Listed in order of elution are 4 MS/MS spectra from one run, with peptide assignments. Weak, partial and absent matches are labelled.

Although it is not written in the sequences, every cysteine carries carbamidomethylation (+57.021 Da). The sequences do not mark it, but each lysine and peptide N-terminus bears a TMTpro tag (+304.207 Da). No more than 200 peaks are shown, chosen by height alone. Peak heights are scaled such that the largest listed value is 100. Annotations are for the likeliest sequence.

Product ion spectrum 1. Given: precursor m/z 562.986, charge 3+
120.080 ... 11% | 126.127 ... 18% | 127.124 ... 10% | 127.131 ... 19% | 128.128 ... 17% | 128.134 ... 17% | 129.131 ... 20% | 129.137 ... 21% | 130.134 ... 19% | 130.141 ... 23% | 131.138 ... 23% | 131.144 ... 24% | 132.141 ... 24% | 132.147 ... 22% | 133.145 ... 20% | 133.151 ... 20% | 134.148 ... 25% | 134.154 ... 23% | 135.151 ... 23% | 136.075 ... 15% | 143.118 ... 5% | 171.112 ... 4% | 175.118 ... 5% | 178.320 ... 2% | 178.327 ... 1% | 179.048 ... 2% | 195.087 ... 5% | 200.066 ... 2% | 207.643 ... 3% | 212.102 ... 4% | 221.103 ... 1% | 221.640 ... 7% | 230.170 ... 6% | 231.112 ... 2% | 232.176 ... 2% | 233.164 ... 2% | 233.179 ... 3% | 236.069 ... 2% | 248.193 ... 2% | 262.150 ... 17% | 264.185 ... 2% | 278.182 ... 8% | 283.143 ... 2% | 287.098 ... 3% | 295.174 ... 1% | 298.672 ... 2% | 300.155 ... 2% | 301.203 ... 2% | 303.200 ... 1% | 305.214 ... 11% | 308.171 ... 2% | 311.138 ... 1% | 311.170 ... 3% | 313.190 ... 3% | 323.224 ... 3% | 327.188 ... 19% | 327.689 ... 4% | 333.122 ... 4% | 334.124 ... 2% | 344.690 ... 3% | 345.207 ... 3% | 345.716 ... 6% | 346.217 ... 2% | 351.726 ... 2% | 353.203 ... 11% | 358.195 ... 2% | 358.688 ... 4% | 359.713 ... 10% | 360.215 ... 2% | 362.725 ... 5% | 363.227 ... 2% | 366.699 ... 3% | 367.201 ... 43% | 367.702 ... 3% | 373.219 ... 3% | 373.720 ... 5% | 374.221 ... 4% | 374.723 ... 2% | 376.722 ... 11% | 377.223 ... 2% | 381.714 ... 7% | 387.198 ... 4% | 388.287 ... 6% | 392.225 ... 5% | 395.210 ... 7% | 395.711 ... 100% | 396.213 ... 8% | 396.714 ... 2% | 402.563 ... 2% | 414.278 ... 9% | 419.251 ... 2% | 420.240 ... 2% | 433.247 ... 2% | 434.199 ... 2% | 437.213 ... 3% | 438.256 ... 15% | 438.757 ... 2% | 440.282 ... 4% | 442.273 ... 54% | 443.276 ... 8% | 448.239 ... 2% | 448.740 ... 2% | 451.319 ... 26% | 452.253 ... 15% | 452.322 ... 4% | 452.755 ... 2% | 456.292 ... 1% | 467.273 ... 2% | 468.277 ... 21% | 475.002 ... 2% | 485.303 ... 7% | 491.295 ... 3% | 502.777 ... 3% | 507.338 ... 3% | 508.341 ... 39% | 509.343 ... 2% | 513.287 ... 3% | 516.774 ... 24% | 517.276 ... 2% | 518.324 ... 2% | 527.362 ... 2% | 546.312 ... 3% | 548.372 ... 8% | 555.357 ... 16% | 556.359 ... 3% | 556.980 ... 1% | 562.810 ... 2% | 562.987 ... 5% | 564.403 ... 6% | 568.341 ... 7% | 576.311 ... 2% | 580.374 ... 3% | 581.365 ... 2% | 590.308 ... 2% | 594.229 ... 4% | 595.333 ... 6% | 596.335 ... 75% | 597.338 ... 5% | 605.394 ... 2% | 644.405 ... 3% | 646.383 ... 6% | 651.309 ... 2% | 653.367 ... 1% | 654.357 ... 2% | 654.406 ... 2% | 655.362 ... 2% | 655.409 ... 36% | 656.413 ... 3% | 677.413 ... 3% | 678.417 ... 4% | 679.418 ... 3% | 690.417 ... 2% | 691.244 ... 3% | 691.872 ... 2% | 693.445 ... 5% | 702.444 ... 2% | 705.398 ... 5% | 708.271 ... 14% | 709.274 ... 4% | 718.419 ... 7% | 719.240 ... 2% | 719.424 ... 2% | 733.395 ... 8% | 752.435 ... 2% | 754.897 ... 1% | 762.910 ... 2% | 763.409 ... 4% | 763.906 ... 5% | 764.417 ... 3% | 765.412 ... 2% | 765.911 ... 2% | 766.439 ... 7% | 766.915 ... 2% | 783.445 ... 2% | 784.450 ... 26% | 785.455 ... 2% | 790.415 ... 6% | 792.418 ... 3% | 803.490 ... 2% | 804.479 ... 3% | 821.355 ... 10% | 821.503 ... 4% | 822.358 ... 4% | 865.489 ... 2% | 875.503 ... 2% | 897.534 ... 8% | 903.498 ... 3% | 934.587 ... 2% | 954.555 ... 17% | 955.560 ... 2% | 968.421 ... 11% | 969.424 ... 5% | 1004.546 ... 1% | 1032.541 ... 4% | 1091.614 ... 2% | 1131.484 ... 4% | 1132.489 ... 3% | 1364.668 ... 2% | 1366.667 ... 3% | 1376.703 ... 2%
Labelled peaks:
- 451.319: y1 +K
- 508.341: y2 +G
- 655.409: y3 +F
- 784.450: y4 +E
- 897.534: y5 +L
- 954.555: y6 +G
- 1091.614: y7 +H
- 546.312: y7++
- 468.277: b1 +Y
- 596.335: b2 +Q
- 733.395: b3 +H
- 367.201: b3++
- 790.415: b4 +G
- 395.711: b4++
- 903.498: b5 +L
- 452.253: b5++
- 1032.541: b6 +E
- 516.774: b6++
- 590.308: b7++ +F
- 766.439: y4-H2O
- 358.195: b3-H2O++
- 358.688: b3-NH3++
- 387.198: b4-NH3++
- 440.282: a1
- 568.341: a2
- 705.398: a3
- 875.503: a5
- 1004.546: a6
- 556.980: p-H2O+++
- 562.987: p+++
- 143.118: int GL-CO
- 171.112: int GL
- 195.087: int HG
- 300.155: int GLE
- 308.171: int HGL
- 437.213: int HGLE
- 120.080: immonium F
- 136.075: immonium Y
- 305.214: tag ion
- 126.127: tag reporter
- 127.124: tag reporter
- 127.131: tag reporter
- 128.128: tag reporter
- 128.134: tag reporter
- 129.131: tag reporter
- 129.137: tag reporter
- 130.134: tag reporter
- 130.141: tag reporter
- 131.138: tag reporter
- 131.144: tag reporter
- 132.141: tag reporter
- 132.147: tag reporter
- 133.145: tag reporter
- 133.151: tag reporter
- 134.148: tag reporter
- 134.154: tag reporter
- 135.151: tag reporter
- 367.702: b3++ M+1
- 396.213: b4++ M+1
- 396.714: b4++ M+2
- 452.322: y1 M+1
- 452.755: b5++ M+1
- 509.343: y2 M+1
- 517.276: b6++ M+1
- 597.338: b2 M+1
- 656.413: y3 M+1
- 785.455: y4 M+1
- 955.560: y6 M+1
Best match: YQHGLEFGK
Estimated probability: 99%
Close rivals: none
Matched intensity: 63% | From protein: N-alpha-acetyltransferase 25, NatB auxiliary subunit (NAA25, Q14CX7) | Neutral mass: 1685.936 Da

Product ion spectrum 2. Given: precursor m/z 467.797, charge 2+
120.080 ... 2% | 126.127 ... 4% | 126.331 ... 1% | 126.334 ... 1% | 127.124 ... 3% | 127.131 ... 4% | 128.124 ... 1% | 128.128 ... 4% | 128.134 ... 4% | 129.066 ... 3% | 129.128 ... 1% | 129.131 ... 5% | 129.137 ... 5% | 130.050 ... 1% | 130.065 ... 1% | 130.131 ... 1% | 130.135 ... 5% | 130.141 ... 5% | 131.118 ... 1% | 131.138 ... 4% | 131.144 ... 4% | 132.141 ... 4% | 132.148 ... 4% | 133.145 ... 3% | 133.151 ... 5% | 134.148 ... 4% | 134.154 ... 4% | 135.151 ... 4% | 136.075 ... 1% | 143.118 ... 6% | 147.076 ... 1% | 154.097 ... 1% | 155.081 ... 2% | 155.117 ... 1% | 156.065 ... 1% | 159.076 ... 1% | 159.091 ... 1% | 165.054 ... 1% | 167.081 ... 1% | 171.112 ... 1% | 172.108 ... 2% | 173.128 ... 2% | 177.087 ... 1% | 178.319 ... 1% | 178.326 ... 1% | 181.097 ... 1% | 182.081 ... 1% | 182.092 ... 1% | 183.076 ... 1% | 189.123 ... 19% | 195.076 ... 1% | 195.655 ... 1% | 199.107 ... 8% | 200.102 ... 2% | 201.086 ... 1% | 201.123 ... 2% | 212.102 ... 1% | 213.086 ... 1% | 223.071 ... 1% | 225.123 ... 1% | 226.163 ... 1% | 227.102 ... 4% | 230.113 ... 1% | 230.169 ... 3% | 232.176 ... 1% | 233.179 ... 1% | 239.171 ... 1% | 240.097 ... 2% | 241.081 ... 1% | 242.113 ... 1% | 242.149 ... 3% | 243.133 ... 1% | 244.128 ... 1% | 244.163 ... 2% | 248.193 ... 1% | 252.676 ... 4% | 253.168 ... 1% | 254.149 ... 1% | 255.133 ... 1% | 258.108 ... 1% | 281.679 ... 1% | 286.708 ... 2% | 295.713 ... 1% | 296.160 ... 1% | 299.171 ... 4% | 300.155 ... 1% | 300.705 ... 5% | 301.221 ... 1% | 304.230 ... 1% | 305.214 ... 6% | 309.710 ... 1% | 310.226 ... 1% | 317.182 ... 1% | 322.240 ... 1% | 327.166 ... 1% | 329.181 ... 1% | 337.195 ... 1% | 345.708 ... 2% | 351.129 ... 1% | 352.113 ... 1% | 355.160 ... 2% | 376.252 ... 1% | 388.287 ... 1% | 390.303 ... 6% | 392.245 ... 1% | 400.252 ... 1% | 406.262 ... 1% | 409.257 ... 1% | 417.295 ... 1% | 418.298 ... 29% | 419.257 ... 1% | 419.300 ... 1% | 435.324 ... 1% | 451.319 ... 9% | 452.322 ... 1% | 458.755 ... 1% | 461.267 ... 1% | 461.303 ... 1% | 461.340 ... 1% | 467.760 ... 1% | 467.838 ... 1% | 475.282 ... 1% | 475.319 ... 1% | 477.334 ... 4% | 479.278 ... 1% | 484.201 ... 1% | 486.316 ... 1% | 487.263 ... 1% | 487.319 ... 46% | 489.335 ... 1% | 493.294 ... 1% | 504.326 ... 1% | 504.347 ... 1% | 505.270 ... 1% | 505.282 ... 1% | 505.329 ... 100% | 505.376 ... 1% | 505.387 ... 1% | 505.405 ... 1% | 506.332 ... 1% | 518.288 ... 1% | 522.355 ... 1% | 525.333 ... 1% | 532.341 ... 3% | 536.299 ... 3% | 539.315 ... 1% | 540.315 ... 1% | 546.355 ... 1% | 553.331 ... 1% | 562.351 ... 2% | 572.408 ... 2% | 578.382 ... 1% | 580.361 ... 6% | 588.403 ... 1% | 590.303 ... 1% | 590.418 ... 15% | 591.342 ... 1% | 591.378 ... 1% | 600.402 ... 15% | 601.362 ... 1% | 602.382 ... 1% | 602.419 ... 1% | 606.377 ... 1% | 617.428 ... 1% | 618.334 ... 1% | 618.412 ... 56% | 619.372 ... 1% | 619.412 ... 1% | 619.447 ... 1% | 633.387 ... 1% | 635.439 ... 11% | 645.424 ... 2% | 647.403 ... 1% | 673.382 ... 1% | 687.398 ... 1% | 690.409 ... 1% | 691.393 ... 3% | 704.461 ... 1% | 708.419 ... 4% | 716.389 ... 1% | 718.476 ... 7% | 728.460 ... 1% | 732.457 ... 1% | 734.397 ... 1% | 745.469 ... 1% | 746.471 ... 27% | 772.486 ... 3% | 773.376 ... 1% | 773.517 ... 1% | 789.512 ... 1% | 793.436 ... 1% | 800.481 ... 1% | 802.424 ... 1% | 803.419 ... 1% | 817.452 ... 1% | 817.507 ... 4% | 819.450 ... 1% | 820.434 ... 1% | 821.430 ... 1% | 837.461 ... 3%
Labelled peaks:
- 189.123: y2 +GL
- 475.319: b2 +VA
- 532.341: b3 +G
- 645.424: b4 +I
- 746.471: b5 +T
- 171.112: y2-H2O
- 728.460: b5-H2O
- 504.347: a3
- 617.428: a4
- 718.476: a5
- 305.214: tag ion
- 126.127: tag reporter
- 127.124: tag reporter
- 127.131: tag reporter
- 128.124: tag reporter
- 128.128: tag reporter
- 128.134: tag reporter
- 129.128: tag reporter
- 129.131: tag reporter
- 129.137: tag reporter
- 130.131: tag reporter
- 130.135: tag reporter
- 130.141: tag reporter
- 131.138: tag reporter
- 131.144: tag reporter
- 132.141: tag reporter
- 132.148: tag reporter
- 133.145: tag reporter
- 133.151: tag reporter
- 134.148: tag reporter
- 134.154: tag reporter
- 135.151: tag reporter
Best match: VAGITGL
Estimated probability: 45%
Close rivals: VAGITGI, 45%
The I/L forms fit the peaks equally well.
Neutral mass: 933.579 Da

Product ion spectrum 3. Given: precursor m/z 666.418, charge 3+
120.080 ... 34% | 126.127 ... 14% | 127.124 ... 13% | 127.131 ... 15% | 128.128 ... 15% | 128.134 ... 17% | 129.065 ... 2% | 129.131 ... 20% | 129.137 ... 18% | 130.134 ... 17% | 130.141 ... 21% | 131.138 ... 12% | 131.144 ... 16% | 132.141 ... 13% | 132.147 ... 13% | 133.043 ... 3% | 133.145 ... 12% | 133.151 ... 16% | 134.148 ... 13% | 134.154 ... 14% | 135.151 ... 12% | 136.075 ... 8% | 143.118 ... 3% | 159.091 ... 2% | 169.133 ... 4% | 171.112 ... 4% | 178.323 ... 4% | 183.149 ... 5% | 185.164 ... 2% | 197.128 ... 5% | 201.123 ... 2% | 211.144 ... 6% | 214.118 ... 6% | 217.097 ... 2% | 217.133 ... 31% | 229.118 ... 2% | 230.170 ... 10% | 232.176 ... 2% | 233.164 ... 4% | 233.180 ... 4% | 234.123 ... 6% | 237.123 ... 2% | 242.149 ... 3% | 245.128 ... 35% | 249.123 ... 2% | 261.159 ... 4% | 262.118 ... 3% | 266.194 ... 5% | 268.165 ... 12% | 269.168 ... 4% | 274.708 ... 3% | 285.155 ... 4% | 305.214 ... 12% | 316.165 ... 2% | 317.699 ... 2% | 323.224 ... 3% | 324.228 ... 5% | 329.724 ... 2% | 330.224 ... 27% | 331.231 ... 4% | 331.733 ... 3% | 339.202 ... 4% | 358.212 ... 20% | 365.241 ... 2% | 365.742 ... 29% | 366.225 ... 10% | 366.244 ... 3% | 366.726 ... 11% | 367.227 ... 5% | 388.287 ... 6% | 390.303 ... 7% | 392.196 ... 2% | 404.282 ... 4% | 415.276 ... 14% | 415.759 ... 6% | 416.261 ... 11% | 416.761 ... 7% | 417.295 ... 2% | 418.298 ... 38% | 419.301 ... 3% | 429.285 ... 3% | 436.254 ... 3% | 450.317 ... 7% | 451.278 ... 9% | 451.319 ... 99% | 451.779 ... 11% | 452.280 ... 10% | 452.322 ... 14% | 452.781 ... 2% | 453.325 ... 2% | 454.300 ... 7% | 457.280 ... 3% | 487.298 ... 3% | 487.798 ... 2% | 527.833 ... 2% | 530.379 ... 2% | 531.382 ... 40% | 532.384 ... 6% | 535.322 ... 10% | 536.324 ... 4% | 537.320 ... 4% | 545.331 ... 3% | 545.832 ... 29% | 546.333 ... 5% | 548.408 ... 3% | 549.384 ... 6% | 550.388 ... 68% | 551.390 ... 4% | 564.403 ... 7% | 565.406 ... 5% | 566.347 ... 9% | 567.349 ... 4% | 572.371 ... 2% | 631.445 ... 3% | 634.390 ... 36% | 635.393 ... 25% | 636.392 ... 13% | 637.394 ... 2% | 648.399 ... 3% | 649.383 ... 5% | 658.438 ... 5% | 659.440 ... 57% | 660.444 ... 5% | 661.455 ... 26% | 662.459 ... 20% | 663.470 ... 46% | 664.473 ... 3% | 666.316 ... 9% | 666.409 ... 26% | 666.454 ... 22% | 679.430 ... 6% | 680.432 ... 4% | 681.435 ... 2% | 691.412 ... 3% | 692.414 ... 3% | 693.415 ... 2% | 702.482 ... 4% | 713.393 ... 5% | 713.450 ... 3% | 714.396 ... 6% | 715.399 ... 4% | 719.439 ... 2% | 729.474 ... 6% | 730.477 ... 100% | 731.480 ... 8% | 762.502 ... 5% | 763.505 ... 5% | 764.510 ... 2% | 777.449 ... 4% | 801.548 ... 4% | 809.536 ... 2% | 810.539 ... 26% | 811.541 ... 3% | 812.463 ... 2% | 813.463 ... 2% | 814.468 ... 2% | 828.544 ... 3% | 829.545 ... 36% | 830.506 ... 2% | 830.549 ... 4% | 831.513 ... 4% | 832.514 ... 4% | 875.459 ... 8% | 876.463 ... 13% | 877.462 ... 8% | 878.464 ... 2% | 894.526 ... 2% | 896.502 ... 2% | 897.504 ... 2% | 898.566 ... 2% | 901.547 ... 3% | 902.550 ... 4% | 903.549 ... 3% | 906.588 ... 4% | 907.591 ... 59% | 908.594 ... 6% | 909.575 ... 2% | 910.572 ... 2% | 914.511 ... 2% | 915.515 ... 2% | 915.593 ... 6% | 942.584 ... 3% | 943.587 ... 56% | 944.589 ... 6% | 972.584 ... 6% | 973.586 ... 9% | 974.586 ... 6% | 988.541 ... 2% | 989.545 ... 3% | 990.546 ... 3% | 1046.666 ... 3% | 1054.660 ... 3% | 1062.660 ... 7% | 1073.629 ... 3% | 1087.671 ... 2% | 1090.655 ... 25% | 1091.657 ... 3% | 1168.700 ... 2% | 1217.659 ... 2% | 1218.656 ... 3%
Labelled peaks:
- 451.319: y1 +K
- 550.388: y2 +V
- 663.470: y3 +L
- 810.539: y4 +F
- 907.591: y5 +P
- 454.300: y5++
- 1054.660: y6 +F
- 527.833: y6++
- 1168.700: y7 +N
- 634.390: y8++ +V
- 418.298: b1 +I
- 531.382: b2 +L
- 659.440: b3 +Q
- 730.477: b4 +A
- 829.545: b5 +V
- 943.587: b6 +N
- 1090.655: b7 +F
- 713.450: b4-NH3
- 1073.629: b7-NH3
- 390.303: a1
- 631.445: a3
- 702.482: a4
- 801.548: a5
- 915.593: a6
- 1062.660: a7
- 143.118: int AV-CO
- 171.112: int AV
- 214.118: int VN
- 217.133: int FP-CO
- 233.164: int FL-CO
- 234.123: int NF-CO
- 242.149: int LQ
- 245.128: int FP
- 261.159: int FL
- 262.118: int NF
- 285.155: int AVN
- 358.212: int PFL
- 392.196: int FPF
- 457.280: int PFLV
- 120.080: immonium F
- 305.214: tag ion
- 126.127: tag reporter
- 127.124: tag reporter
- 127.131: tag reporter
- 128.128: tag reporter
- 128.134: tag reporter
- 129.131: tag reporter
- 129.137: tag reporter
- 130.134: tag reporter
- 130.141: tag reporter
- 131.138: tag reporter
- 131.144: tag reporter
- 132.141: tag reporter
- 132.147: tag reporter
- 133.145: tag reporter
- 133.151: tag reporter
- 134.148: tag reporter
- 134.154: tag reporter
- 135.151: tag reporter
- 419.301: b1 M+1
- 452.322: y1 M+1
- 453.325: y1 M+2
- 532.384: b2 M+1
- 551.390: y2 M+1
- 660.444: b3 M+1
- 664.473: y3 M+1
- 731.480: b4 M+1
- 811.541: y4 M+1
- 830.549: b5 M+1
- 908.594: y5 M+1
- 944.589: b6 M+1
- 1091.657: b7 M+1
Best match: ILQAVNFPFLVK
Estimated probability: 99%
Close rivals: none
Matched intensity: 63% | From protein: cAMP-dependent protein kinase catalytic subunit alpha (PRKACA, P17612) | Neutral mass: 1996.232 Da

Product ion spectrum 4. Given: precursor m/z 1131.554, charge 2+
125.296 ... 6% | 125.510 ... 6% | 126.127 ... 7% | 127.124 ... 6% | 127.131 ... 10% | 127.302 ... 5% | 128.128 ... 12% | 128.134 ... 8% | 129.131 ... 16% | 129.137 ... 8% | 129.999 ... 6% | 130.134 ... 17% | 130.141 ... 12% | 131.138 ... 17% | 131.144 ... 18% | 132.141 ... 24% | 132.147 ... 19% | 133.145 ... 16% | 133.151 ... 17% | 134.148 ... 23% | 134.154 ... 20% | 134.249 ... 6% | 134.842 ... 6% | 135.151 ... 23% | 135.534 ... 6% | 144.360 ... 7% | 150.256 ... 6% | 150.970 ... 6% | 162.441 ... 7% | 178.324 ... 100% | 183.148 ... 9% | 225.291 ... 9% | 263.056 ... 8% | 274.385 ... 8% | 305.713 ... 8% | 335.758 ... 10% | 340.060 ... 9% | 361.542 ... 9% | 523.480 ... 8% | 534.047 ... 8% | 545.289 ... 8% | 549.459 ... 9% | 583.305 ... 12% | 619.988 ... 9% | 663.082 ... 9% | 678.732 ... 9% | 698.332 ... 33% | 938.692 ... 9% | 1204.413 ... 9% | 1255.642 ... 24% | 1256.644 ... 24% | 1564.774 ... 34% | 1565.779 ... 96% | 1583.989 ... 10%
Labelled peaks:
- 1255.642: y9
- 1564.774: y12 +PPD
- 583.305: b2 +YD
- 698.332: b3 +D
- 126.127: tag reporter
- 127.124: tag reporter
- 127.131: tag reporter
- 128.128: tag reporter
- 128.134: tag reporter
- 129.131: tag reporter
- 129.137: tag reporter
- 130.134: tag reporter
- 130.141: tag reporter
- 131.138: tag reporter
- 131.144: tag reporter
- 132.141: tag reporter
- 132.147: tag reporter
- 133.145: tag reporter
- 133.151: tag reporter
- 134.148: tag reporter
- 134.154: tag reporter
- 135.151: tag reporter
- 1256.644: y9 M+1
Best match: YDDPPDWQEILTYFR
Estimated probability: 60%
Close rivals: none
Neutral mass: 2261.093 Da

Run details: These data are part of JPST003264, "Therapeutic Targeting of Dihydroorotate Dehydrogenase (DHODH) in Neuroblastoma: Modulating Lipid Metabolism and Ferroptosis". The specimen is from Homo sapiens. The study tests whether the multi-kinase inhibitor Regorafenib acts through DHODH inhibition in neuroblastoma. Proteomes of SK-N-BE(2)C cells treated with Regorafenib or DMSO were compared with DHODH shRNA knockdown and LacZ control cells, three biological replicates each. All samples were multiplexed in one TMTpro 18-plex set and fractionated. Cells lysed in SDC/SLS phase-transfer buffer, reduced, alkylated, Lys-C/trypsin digested, TMTpro 18-plex labelled, pooled, high-pH reversed-phase fractionated into 8 fractions; nano-LC C18 50 min gradient, Orbitrap Fusion Lumos DDA HCD MS2. Digest: trypsin. The fragmentation method was HCD, and the measurements were made on Orbitrap Fusion Lumos.